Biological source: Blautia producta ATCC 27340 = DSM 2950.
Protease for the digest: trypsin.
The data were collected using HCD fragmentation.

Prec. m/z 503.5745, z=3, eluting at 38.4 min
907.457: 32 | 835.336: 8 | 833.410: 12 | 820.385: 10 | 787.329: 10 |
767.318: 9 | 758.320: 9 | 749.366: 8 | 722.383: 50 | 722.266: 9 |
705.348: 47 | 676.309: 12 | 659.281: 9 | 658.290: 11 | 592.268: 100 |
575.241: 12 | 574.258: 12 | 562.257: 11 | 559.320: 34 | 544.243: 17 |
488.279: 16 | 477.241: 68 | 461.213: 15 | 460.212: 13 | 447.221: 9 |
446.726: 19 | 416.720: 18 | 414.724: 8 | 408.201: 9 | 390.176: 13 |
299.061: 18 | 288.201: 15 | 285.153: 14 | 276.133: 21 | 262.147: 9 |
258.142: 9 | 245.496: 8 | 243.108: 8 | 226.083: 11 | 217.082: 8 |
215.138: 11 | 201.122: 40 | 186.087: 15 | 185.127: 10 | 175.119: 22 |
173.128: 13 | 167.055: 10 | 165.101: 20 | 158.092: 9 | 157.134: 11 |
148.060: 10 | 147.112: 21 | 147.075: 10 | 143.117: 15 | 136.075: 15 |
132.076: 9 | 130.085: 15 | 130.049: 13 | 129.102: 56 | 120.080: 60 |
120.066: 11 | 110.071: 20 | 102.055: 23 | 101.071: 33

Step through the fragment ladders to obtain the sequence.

The precursor is at m/z 503.5745, its charge is 3+, and its neutral mass is 1507.702 Da.

y series, C-terminal end first, starting from the mass of water plus a proton (19.018):
y1 175.119: +156.101 = R
y2 262.147: +87.028 = S
y4 477.241: +215.094 = a gap (could be N + T, or Q + S, in either order)
y5 592.268: +115.027 = D
y6 705.348: +113.080 = L/I
y7 833.410: +128.062 = Q
Spacing between the final y ion and MH+: 675.30 = a gap that this step does not resolve

Reading from the N-terminal end, the b series starts at a proton (1.007):
b2 276.133: +275.126 = a gap (could be F + Q, or K + M(+15.99), in either order)
b3 390.176: +114.043 = N
b4 461.213: +71.037 = A
b5 562.257: +101.044 = T
b6 676.309: +114.052 = N

From these steps alone: <gap 275.126>NATNQLD<gap 215.094>SR. I and L are not distinguished.

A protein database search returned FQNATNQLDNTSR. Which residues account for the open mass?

FQ accounts for the 275.126 gap (calc. 275.127).
NT accounts for the 215.094 gap (calc. 215.091).
The peptide's calculated mass is 1507.702 Da.

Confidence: almost certain
Fragment ions:
mz,ion
175.119,y1
262.147,y2
477.241,y4
592.268,y5
705.348,y6
833.410,y7
276.133,b2
390.176,b3
461.213,b4
562.257,b5
676.309,b6
158.092,y1-NH3
460.212,y4-NH3
574.258,y5-H2O
575.241,y5-NH3
408.201,y7-H2O++
544.243,b5-H2O
658.290,b6-H2O
659.281,b6-NH3
787.329,b7-NH3
186.087,internal NA
243.108,internal QN
101.071,imm. Q
120.080,imm. F